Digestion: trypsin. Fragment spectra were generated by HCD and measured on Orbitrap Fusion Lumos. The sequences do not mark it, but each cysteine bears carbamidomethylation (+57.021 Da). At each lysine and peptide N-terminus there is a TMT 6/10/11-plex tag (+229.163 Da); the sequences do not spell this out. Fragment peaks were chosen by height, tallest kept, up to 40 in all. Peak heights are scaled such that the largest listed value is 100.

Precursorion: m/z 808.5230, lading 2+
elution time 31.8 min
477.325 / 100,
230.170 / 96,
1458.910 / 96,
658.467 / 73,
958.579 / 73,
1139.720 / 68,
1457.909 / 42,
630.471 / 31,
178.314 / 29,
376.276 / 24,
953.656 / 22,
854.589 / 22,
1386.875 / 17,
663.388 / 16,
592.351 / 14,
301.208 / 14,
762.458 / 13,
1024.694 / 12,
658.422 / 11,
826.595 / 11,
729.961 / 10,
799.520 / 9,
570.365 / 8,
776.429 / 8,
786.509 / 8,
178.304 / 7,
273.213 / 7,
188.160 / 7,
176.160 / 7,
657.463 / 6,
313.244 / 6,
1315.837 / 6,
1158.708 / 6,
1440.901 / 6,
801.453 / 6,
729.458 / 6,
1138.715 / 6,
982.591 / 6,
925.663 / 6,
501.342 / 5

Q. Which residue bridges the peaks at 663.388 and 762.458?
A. Difference 99.070, in line with valine (V) (residue mass 99.068).

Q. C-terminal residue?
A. The residue is lysine (K).

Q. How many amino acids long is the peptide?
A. The peptide is 9 residues long.

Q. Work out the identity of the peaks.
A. 376.276 is y1 +K | 477.325 is y2 +T | 592.351 is y3 +D | 663.388 is y4 +A | 762.458 is y5 +V | 958.579 is y7 +PV | 1315.837 is y8 +K | 658.422 is y8^2+ | 301.208 is b1 +A | 658.467 is b2 +K | 854.589 is b4 +PV | 953.656 is b5 +V | 1024.694 is b6 +A | 1139.720 is b7 +D | 570.365 is b7^2+ | 273.213 is a1 | 630.471 is a2 | 826.595 is a4 | 925.663 is a5 | 799.520 is precursor-18^2+ | 230.170 is tag ion

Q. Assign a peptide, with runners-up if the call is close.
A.
1. AKPVVADTK [99%]

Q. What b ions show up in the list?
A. b1, b2, b4, b5, b6 and b7.

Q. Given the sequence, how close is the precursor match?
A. The deviation from the calculated m/z of 808.5211 is +2.3 ppm.

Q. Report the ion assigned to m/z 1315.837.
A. m/z: 1315.837 | Ion: y8 | Description: the last 8 residues (KPVVADTK), charge 1+

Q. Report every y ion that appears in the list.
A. y1, y2, y3, y4, y5, y7 and y8.